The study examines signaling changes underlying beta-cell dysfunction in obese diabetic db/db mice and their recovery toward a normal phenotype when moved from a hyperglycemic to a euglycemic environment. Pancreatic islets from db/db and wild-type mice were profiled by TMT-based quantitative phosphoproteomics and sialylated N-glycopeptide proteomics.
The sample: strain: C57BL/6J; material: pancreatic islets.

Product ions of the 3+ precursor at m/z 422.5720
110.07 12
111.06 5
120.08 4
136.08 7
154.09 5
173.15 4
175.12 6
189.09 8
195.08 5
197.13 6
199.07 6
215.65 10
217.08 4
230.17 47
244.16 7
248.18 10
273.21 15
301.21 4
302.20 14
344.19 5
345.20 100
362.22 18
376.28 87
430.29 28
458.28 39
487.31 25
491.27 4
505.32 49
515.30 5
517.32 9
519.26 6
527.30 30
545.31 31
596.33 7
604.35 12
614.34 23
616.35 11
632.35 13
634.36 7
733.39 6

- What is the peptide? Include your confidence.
  (tmt)-N(deam)ISSEEK(tmt) 99%

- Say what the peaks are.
  internal SE-CO at 189.09; internal SE-H2O at 199.07; internal SE at 217.08; intact tag at 230.17; y2-H2O++ at 244.16; b1+ at 345.20; y1+ at 376.28; a2+ at 430.29; b2+ at 458.28; y2-H2O+ at 487.31; y2+ at 505.32; a3+ at 517.32; b3-H2O+ at 527.30; b3+ at 545.31; a4+ at 604.35; b4-H2O+ at 614.34; y3-H2O+ at 616.35; b4+ at 632.35; y3+ at 634.36

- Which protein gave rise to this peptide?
  Neural cell adhesion molecule 1 (Ncam1, P13595), residues 348 to 354.